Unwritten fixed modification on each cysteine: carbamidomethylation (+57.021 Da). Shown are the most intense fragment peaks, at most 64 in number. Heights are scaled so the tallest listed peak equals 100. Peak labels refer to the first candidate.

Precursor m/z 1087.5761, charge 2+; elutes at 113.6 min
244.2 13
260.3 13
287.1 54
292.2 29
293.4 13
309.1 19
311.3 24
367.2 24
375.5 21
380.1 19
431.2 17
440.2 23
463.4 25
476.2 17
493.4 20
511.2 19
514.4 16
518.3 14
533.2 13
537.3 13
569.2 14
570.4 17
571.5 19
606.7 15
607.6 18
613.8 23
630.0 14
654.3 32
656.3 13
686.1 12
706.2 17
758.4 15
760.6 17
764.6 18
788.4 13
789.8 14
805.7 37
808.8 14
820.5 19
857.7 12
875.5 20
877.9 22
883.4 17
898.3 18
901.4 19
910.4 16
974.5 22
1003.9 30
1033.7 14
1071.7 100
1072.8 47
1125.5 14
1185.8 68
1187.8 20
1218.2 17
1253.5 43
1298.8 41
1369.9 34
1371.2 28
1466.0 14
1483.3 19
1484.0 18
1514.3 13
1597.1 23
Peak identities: {"974.5": "y9", "1071.7": "y10 +P", "1185.8": "y11 +N", "1298.8": "y12 +L", "1369.9": "y13 +A", "244.2": "b3 +DAG", "805.7": "b8", "1466.0": "y14-NH3", "1072.8": "y10+i"}
Call: DAGYATILALNPDGSVNILTR
Estimated probability: 0.90
Elemental formula: C95H156N26O32
Theoretical neutral mass: 2173.1379 Da
Precursor mass error: -0.1 ppm
Backbone bonds with an ion: 6 of 20
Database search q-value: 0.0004
Source protein: DUF4384 domain-containing protein (DR_1021, Q9RVK6)
Measured neutral mass: 2173.138 Da

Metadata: Proteolysis was carried out with trypsin. The method of fragmentation was HCD. MS2 resolution: low (0.5 m/z tolerance).